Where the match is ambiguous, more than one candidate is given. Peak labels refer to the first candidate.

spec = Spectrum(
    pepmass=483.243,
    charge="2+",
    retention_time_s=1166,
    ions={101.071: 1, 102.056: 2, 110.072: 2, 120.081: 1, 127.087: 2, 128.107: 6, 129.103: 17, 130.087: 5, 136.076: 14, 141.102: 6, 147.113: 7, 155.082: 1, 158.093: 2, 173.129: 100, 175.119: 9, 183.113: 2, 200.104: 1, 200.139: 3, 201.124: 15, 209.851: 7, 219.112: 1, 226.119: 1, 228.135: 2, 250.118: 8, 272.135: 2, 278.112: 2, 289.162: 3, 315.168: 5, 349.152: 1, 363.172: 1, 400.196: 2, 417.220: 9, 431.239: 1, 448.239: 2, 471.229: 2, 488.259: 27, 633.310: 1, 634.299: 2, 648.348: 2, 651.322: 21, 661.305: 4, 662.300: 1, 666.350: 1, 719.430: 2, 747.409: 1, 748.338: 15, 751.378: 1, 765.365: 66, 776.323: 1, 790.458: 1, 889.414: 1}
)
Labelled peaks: 175.119 -> y(1) +R; 289.162 -> y(2) +N; 417.220 -> y(3) +Q; 488.259 -> y(4) +A; 651.322 -> y(5) +Y; 765.365 -> y(6) +N; 201.124 -> b(2) +SI; 315.168 -> b(3) +N; 158.093 -> y(1)-NH3; 272.135 -> y(2)-NH3; 400.196 -> y(3)-NH3; 471.229 -> y(4)-NH3; 634.299 -> y(5)-NH3; 748.338 -> y(6)-NH3; 183.113 -> b(2)-H2O; 173.129 -> a(2); 200.104 -> internal AQ; 200.139 -> internal IN-CO; 228.135 -> internal IN; 250.118 -> internal NY-CO; 278.112 -> internal NY; 349.152 -> internal NYA; 101.071 -> imm(Q); 136.076 -> imm(Y)
Putative IDs:
  SINYAQNR (0.99)
Cleavages seen: 6 of 7; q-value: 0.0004; Source protein: Methyltransferase domain protein (CD630_17590, Q186W9); Location: 100-107; Observed mass: 964.471 Da

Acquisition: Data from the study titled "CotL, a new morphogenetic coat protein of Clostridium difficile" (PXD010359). The sample originates from Clostridioides difficile 630. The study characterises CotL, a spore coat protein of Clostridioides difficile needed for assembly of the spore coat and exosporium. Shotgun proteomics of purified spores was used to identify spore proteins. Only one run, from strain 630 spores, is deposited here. Protease used: trypsin. Instrument and fragmentation method: Q Exactive HF, HCD.